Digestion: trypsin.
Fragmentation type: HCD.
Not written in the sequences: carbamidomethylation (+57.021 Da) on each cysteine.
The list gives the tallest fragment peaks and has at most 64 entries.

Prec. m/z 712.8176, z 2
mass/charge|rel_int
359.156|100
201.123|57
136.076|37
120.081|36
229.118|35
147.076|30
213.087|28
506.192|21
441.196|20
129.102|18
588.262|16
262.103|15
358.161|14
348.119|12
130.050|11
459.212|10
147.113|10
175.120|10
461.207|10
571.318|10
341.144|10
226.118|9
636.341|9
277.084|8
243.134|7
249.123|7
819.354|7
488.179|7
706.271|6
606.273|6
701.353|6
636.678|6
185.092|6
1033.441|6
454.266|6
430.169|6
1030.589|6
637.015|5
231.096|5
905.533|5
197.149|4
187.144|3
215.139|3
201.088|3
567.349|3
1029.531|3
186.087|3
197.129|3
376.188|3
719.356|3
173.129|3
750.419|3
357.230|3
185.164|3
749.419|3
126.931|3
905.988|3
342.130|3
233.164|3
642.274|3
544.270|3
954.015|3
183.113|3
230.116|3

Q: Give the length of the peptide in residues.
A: Peptide length = 12 residues.

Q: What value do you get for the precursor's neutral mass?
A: 1423.621 Da, the result of (m/z minus 1.00728) times 2.

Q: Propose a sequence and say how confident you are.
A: DLETFLAEM(ox)PDQ - almost certain, 99%

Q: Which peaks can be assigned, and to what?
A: 147.076: y1+; 262.103: y2+; 359.156: y3+; 506.192: y4+; 706.271: y6+; 819.354: y7+; 229.118: b2+; 358.161: b3+; 459.212: b4+; 606.273: b5+; 719.356: b6+; 130.050: y1-NH3+; 341.144: y3-H2O+; 342.130: y3-NH3+; 488.179: y4-H2O+; 642.274: y6-CH4SO+; 441.196: b4-H2O+; 588.262: b5-H2O+; 701.353: b6-H2O+; 201.123: a2+; 185.092: int(PD-CO); 201.088: int(AE); 213.087: int(PD); 215.139: int(LE-CO); 231.096: int(ET); 243.134: int(LE); 249.123: int(TF); 277.084: int(EM(ox)); 348.119: int(AEM(ox)); 461.207: int(LAEM(ox)); 120.081: immonium F

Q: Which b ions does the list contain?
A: b2, b3, b4, b5 and b6.

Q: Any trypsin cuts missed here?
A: Count: 0.

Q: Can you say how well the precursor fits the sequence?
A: The calculated m/z comes out at 712.8161, for an error of +2.1 ppm.